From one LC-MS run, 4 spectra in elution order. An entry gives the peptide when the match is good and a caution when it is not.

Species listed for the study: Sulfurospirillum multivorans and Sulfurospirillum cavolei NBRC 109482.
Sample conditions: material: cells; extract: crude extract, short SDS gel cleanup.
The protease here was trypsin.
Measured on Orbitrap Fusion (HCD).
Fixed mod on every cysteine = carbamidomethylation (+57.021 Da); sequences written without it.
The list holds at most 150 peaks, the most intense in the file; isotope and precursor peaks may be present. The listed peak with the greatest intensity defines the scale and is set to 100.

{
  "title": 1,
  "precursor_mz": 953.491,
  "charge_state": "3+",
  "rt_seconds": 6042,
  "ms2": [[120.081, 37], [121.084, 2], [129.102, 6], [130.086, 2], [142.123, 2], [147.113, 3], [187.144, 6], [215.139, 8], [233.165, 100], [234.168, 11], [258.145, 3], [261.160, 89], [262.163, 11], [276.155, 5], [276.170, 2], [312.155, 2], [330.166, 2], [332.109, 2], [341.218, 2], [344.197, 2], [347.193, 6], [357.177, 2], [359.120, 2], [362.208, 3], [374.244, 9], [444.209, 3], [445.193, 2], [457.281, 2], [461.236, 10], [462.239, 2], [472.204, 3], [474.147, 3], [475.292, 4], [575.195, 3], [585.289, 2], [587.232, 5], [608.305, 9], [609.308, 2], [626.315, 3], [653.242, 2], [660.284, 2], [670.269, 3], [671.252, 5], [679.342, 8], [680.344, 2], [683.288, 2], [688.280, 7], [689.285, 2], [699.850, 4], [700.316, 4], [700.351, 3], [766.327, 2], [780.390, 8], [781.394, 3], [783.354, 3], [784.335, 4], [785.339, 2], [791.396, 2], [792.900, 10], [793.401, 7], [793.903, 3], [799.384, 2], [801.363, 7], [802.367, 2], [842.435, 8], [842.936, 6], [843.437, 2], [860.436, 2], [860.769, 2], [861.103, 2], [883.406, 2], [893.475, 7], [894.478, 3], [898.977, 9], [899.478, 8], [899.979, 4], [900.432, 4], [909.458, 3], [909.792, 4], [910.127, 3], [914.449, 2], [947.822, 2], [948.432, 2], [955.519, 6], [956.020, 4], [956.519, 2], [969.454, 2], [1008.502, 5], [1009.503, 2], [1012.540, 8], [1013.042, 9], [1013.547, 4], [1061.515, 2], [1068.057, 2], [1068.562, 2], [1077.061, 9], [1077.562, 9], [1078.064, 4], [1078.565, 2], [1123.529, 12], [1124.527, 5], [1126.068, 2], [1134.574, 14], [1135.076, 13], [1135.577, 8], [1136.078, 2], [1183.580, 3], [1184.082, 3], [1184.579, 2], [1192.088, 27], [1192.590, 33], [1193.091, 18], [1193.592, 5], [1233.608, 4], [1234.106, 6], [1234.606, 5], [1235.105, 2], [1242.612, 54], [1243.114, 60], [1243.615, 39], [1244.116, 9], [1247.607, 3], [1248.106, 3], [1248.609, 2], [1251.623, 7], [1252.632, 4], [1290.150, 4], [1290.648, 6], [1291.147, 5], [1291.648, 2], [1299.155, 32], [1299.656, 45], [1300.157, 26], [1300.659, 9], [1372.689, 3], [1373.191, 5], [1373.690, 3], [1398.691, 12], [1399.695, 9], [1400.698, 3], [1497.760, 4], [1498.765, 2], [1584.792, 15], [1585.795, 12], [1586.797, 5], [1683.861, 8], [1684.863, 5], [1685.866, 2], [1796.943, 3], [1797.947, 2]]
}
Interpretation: LFLTDDENLLVSVFKDDLTAFNAEK with an M+1 precursor
Probability: 99%
PTMs: none
Matched intensity: 91%
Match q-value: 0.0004
Precursor neutral mass: 2857.451 Da (M+1 peak)
Ions assigned:
Imm-F	120.081
Imm-F M+1	121.084
y1-H2O	129.102
y1-NH3	130.086
y1	147.113
int. LT-CO	187.144
int. LT	215.139
a2	233.165
a2 M+1	234.168
y2-H2O	258.145
b2	261.160
b2 M+1	262.163
y2	276.155
int. FK	276.170
y3-NH3	330.166
int. TDD	332.109
int. NLL	341.218
int. FLT-H2O	344.197
y3	347.193
int. ENL	357.177
int. DEN	359.120
int. FLT	362.208
b3	374.244
y4-NH3	444.209
int. LTDD	445.193
b4-H2O	457.281
y4	461.236
y4 M+1	462.239
int. DENL	472.204
int. DDEN	474.147
b4	475.292
y5	608.305
y5 M+1	609.308
y11++	626.315
y6	679.342
y6 M+1	680.344
y12++	699.850
y12++ M+1	700.351
y7	780.390
y7 M+1	781.394
y14++	792.900
y14++ M+1	793.401
y14++ M+2	793.903
y15++	842.435
y15++ M+1	842.936
y15++ M+2	843.437
y8	893.475
y8 M+1	894.478
y16++	898.977
y16++ M+1	899.478
y16++ M+2	899.979
b8	948.432
y17++	955.519
y17++ M+1	956.020
y17++ M+2	956.519
y9	1008.502
y9 M+1	1009.503
y18++	1012.540
y18++ M+1	1013.042
y18++ M+2	1013.547
b9	1061.515
y19-H2O++	1068.057
y19-H2O++ M+1	1068.562
y19++	1077.061
y19++ M+1	1077.562
y19++ M+2	1078.064
y19++ M+3	1078.565
y10	1123.529
y10 M+1	1124.527
y20-NH3++	1126.068
y20++	1134.574
y20++ M+1	1135.076
y20++ M+2	1135.577
y20++ M+3	1136.078
y21-NH3++	1183.580
y21-NH3++ M+1	1184.082
y21-NH3++ M+2	1184.579
y21++	1192.088
y21++ M+1	1192.590
y21++ M+2	1193.091
y21++ M+3	1193.592
y11-H2O	1233.608
y11-H2O M+1	1234.606
y22++	1242.612
y22++ M+1	1243.114
y22++ M+2	1243.615
y22++ M+3	1244.116
y11	1251.623
y11 M+1	1252.632
y23-H2O++	1290.150
y23-H2O++ M+1	1290.648
y23-H2O++ M+2	1291.147
y23-H2O++ M+3	1291.648
y23++	1299.155
y23++ M+1	1299.656
y23++ M+2	1300.157
y23++ M+3	1300.659
y24++	1372.689
y24++ M+1	1373.191
y24++ M+2	1373.690
y12	1398.691
y12 M+1	1399.695
y12 M+2	1400.698
y13	1497.760
y13 M+1	1498.765
y14	1584.792
y14 M+1	1585.795
y14 M+2	1586.797
y15	1683.861
y15 M+1	1684.863
y15 M+2	1685.866
y16	1796.943
y16 M+1	1797.947

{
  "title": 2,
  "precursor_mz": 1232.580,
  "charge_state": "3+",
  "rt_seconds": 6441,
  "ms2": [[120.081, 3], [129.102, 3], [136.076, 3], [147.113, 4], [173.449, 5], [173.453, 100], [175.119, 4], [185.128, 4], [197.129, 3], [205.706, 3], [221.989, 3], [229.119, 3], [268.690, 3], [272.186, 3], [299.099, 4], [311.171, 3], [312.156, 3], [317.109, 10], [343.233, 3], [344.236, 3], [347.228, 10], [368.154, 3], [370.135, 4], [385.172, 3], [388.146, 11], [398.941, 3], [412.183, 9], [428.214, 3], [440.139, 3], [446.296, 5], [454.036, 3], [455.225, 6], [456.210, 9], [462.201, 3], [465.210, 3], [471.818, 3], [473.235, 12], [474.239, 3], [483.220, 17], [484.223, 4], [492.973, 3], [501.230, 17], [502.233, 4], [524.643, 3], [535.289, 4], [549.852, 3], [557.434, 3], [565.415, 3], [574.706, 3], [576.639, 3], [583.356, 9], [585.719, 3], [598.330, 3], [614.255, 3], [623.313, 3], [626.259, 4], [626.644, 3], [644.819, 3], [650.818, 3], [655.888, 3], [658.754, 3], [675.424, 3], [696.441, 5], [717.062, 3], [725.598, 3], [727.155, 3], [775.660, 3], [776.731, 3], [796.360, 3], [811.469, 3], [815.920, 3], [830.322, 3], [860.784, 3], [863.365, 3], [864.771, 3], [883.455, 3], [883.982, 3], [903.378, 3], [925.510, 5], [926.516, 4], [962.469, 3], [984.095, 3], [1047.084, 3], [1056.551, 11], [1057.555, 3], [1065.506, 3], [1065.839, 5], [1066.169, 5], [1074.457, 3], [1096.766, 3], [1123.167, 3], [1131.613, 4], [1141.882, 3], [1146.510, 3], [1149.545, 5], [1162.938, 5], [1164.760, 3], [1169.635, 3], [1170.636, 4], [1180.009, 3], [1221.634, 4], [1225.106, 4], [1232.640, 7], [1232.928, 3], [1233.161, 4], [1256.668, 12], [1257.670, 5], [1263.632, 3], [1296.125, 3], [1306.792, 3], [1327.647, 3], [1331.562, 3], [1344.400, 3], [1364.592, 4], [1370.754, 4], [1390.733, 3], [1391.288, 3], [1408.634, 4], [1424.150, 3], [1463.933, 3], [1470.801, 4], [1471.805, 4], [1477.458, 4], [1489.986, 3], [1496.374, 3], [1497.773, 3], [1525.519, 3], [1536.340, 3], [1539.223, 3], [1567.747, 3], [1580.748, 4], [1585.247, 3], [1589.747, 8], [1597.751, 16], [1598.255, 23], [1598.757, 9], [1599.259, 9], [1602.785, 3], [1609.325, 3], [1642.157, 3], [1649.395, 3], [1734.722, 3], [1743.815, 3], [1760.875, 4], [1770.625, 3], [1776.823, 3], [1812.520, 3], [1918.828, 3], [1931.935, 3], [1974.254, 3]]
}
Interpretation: GSGDALPFDNNQFECVLAECTLSLMNDLHVSLK with an M+1 precursor
Probability: 90%
PTMs: only the fixed ones
Matched intensity: 35%
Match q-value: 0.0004
Precursor neutral mass: 3694.718 Da (M+1 peak)
Ions assigned:
Imm-F	120.081
y1-H2O	129.102
y1	147.113
b4-H2O	299.099
b4	317.109
y3	347.228
b5-H2O	370.135
b5	388.146
y4	446.296
int. CTLS	462.201
a6	473.235
a6 M+1	474.239
b6-H2O	483.220
b6-H2O M+1	484.223
b6	501.230
int. ECVL	502.233
y5	583.356
y6	696.441
y7	811.469
y14++	815.920
y8	925.510
y8 M+1	926.516
y9	1056.551
y9 M+1	1057.555
y10	1169.635
y10 M+1	1170.636
y11	1256.668
y11 M+1	1257.670
y13	1470.801
y13 M+1	1471.805
y27++	1597.751
y27++ M+1	1598.255
y27++ M+2	1598.757
y27++ M+3	1599.259
b16-NH3	1734.722
b18-NH3	1918.828

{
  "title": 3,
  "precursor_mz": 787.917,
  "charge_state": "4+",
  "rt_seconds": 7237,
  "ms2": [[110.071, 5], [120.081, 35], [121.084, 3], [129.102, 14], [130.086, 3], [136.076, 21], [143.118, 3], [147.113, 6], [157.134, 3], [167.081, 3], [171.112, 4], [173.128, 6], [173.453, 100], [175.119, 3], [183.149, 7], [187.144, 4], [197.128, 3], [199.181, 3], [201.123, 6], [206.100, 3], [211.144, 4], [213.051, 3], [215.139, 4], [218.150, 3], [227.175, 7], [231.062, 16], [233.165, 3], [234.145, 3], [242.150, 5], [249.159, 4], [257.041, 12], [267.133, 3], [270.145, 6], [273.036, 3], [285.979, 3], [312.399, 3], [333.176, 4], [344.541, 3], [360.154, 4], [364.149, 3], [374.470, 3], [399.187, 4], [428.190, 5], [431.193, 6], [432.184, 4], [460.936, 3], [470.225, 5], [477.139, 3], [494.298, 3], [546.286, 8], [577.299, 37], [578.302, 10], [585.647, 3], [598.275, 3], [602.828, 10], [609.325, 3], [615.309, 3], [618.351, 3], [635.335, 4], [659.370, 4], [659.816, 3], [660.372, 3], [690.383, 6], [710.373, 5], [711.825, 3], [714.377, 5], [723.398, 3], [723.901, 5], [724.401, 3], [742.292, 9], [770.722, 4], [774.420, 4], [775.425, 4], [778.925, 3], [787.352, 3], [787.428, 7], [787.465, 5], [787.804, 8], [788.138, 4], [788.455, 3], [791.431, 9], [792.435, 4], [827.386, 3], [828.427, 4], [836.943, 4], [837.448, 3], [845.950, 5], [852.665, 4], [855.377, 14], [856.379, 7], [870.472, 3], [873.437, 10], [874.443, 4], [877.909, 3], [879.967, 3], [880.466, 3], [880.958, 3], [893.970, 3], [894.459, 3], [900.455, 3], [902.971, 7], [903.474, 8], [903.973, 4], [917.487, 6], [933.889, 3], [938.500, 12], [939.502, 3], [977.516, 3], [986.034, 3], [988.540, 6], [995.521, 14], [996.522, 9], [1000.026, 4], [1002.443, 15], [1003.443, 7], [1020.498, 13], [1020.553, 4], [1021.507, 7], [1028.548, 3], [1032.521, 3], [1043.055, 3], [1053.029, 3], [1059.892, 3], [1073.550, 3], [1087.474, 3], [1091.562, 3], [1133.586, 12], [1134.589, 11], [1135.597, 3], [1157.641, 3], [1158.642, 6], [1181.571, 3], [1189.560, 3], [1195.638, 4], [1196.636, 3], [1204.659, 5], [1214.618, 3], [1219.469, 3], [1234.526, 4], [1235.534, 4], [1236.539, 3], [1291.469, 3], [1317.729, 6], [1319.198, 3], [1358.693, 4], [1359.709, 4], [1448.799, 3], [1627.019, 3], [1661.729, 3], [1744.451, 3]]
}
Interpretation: YLHEAHLLNLLQTSGNPIIFYTDFISK with an M+1 precursor
Probability: 75%
Also possible: YLHEAHLLNLLQTSGN(+0.98)PIIFYTDFISK [15%]
Precursor neutral mass: 3147.639 Da (M+1 peak)
Ions assigned (best match):
Imm-H	110.071
Imm-F	120.081
Imm-F M+1	121.084
y1-H2O	129.102
y1-NH3	130.086
Imm-Y	136.076
y1	147.113
y2	234.145
a2	249.159
int. TSGN	360.154
int. TDF	364.149
y4	494.298
b9++	546.286
b10++	602.828
y5	609.325
b11++	659.370
y6	710.373
b12++	723.398
b12++ M+1	723.901
b12++ M+2	724.401
b15-H2O++	836.943
b15-H2O++ M+1	837.448
b15++	845.950
y7	873.437
y7 M+1	874.443
b16-H2O++	893.970
b16-NH3++	894.459
b16++	902.971
b16++ M+1	903.474
b16++ M+2	903.973
b8	977.516
y8	1020.498
y8 M+1	1021.507
b9-H2O	1073.550
b9	1091.562
y9	1133.586
y9 M+1	1134.589
y9 M+2	1135.597
b10	1204.659
b11	1317.729

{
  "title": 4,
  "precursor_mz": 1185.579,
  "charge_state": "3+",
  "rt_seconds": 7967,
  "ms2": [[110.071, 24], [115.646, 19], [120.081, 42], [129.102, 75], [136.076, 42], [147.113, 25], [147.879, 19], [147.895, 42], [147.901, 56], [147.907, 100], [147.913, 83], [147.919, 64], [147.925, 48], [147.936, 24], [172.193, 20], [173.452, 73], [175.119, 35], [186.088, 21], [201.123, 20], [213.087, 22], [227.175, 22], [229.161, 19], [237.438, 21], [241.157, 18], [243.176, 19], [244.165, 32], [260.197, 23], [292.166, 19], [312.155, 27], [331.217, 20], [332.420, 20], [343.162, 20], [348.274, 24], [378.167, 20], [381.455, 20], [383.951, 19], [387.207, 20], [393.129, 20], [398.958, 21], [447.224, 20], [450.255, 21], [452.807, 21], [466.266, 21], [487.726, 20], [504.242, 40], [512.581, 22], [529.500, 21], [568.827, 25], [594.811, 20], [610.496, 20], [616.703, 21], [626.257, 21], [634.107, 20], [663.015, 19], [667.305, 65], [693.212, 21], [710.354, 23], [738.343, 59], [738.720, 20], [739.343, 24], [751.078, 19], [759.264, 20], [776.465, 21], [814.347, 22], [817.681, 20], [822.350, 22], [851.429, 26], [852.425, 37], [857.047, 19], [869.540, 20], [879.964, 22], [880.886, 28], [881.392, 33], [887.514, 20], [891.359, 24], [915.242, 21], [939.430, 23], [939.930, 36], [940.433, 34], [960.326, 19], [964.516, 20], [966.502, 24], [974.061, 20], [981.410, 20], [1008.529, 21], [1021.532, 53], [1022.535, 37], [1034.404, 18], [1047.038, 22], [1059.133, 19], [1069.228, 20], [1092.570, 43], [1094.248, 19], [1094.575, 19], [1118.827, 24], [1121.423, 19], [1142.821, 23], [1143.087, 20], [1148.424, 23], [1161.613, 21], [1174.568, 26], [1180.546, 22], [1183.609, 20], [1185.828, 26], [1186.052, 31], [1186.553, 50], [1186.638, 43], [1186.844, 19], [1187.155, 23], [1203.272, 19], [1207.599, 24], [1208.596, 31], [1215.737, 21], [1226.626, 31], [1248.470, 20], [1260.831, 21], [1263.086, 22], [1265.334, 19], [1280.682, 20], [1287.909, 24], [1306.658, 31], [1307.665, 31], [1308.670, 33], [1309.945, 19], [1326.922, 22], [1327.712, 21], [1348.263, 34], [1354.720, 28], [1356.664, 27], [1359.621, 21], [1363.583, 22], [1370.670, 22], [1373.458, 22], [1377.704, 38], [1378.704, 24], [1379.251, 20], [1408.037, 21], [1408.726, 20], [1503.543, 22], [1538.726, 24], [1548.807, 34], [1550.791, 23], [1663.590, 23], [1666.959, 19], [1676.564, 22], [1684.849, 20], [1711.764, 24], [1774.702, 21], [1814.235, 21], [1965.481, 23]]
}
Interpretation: MDGLM(+15.99)DDLGVDSIETSVVLGLAVDAGILAYGDGQK with an M+1 precursor
Probability: 85%
Also possible: something unlisted [15%]
PTMs: oxidation on M5
Matched intensity: 19%
Precursor neutral mass: 3553.715 Da (M+1 peak)
Ions assigned:
y1-H2O	129.102
Imm-Y	136.076
y1	147.113
y4	447.224
y5	504.242
y6	667.305
y7	738.343
y7 M+1	739.343
y8	851.429
y8 M+1	852.425
y9	964.516
y10	1021.532
y10 M+1	1022.535
y11	1092.570
y12	1207.599
y12 M+1	1208.596
y13	1306.658
y13 M+1	1307.665
y13 M+2	1308.670
y14	1377.704
y14 M+1	1378.704